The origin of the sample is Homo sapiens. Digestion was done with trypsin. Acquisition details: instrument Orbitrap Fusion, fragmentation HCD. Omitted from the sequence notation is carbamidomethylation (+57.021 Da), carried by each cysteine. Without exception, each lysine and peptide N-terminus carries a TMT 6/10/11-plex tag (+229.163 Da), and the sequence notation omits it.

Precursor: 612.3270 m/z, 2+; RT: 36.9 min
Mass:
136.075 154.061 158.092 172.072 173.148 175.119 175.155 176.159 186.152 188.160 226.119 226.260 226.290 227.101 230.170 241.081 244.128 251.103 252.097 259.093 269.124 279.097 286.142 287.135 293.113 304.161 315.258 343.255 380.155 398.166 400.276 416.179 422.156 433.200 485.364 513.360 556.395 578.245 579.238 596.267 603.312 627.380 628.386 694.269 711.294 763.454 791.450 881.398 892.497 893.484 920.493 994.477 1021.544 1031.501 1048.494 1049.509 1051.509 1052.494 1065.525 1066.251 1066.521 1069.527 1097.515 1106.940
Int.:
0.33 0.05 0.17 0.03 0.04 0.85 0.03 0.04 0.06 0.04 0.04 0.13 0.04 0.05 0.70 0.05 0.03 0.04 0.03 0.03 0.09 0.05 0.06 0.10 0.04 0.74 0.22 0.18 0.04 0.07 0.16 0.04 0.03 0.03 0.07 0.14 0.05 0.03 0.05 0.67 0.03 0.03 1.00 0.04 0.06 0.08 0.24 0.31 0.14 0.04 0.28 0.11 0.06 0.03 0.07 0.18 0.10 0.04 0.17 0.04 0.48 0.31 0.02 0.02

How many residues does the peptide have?
Its length is 8 residues.

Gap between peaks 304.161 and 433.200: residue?
Here the gap is 129.039, a match for glutamate (E) with its residue mass of 129.043.

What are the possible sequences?
  LGLDYEER, probability 0.99

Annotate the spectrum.
136.075: imm Y
158.092: y1-NH3
175.119: y1
230.170: whole tag
241.081: EE-H2O internal
251.103: DY-CO internal
259.093: EE internal
279.097: DY internal
286.142: GLD internal
287.135: y2-NH3
293.113: YE internal
304.161: y2
315.258: a1
343.255: b1
400.276: b2
416.179: y3-NH3
422.156: YEE internal
433.200: y3
485.364: a3
513.360: b3
579.238: y4-NH3
596.267: y4
628.386: b4
694.269: y5-NH3
711.294: y5
763.454: a5
791.450: b5
881.398: y7
892.497: a6
920.493: b6

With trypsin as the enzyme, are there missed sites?
It has none.

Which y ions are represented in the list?
y1, y2, y3, y4, y5 and y7.

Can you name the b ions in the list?
b1, b2, b3, b4, b5 and b6.